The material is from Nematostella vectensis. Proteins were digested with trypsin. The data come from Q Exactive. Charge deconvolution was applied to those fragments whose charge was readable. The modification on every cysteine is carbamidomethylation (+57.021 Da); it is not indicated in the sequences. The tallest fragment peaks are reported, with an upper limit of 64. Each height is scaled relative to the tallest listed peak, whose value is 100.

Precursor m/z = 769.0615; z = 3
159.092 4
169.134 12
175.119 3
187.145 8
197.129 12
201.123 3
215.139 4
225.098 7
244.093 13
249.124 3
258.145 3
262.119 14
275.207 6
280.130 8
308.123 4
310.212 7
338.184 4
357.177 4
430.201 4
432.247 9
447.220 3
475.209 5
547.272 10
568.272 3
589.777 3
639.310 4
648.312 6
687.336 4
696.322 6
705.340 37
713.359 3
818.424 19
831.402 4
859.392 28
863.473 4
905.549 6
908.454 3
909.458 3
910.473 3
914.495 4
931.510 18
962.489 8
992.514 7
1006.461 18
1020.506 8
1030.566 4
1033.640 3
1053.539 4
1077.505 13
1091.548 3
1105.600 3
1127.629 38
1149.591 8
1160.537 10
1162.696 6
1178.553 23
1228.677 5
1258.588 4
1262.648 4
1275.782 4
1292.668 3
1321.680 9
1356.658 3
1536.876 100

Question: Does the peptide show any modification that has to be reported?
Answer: Yes, the peptide bears deamidation on N18.

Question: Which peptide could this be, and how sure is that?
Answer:
1. SHLTEAGYFATPVLLGTN(+0.98)GVEK (very strong, 99%)

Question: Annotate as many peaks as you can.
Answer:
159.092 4 none
169.134 12 int. PV-CO
175.119 3 none
187.145 8 int. LT-CO
197.129 12 int. PV
201.123 3 none
215.139 4 int. LT
225.098 7 b2
244.093 13 none
249.124 3 none
258.145 3 y2-H2O
262.119 14 none
275.207 6 none
280.130 8 none
308.123 4 none
310.212 7 int. PVL
338.184 4 b3
357.177 4 none
430.201 4 b8 2+
432.247 9 y4
447.220 3 none
475.209 5 none
547.272 10 y5
568.272 3 b5
589.777 3 b11 2+
639.310 4 b6
648.312 6 none
687.336 4 y7-H2O
696.322 6 none
705.340 37 y7
713.359 3 none
818.424 19 y8
831.402 4 a8
859.392 28 b8
863.473 4 none
905.549 6 none
908.454 3 none
909.458 3 none
910.473 3 none
914.495 4 none
931.510 18 y9
962.489 8 none
992.514 7 none
1006.461 18 b9
1020.506 8 none
1030.566 4 none
1033.640 3 none
1053.539 4 none
1077.505 13 b10
1091.548 3 none
1105.600 3 none
1127.629 38 y11
1149.591 8 none
1160.537 10 b11-H2O
1162.696 6 none
1178.553 23 b11
1228.677 5 y12
1258.588 4 none
1262.648 4 none
1275.782 4 none
1292.668 3 none
1321.680 9 none
1356.658 3 b13-H2O
1536.876 100 none

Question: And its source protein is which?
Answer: Malate dehydrogenase (NEMVEDRAFT_v1g215948, A7SQS1), residues 198 to 219.